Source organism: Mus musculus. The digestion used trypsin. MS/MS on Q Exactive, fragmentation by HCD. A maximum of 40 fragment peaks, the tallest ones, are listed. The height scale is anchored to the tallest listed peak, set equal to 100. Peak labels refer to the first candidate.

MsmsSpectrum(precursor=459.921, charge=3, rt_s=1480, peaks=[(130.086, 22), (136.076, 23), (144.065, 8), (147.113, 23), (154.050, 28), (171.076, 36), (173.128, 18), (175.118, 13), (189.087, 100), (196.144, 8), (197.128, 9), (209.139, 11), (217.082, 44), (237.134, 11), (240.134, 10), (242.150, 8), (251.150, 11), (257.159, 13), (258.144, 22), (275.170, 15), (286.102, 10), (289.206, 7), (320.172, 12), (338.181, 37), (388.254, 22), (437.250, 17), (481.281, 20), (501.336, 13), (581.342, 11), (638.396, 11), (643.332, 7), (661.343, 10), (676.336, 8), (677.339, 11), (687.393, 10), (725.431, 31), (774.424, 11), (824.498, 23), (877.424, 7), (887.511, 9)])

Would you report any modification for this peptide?
No, none to report.

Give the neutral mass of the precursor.
It is 1376.741 Da, since (m/z − 1.00728) × 3 gives that value.

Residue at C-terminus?
Lysine [K].

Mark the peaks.
y1-17 (130.086), y1 (147.113), a2 (189.087), int(HV-28) (209.139), b2 (217.082), int(HV) (237.134), int(LQ) (242.150), int(LH) (251.150), y2-18 (257.159), y2-17 (258.144), y2 (275.170), b3-18 (286.102), int(SLH-18) (320.172), int(SLH) (338.181), y3 (388.254), int(SLHV) (437.250), y8^2+ (481.281), y4 (501.336), y10^2+ (581.342), y5 (638.396), y6 (725.431), y7 (824.498), b8 (877.424)

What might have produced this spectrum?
{"SESLHVSHILQK": "near certain"}

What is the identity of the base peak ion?
The peak at m/z 189.087 is the ion a2, which here means the first 2 residues (SE), charge 1+, minus CO.

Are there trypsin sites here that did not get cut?
None.

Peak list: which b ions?
b2 and b8.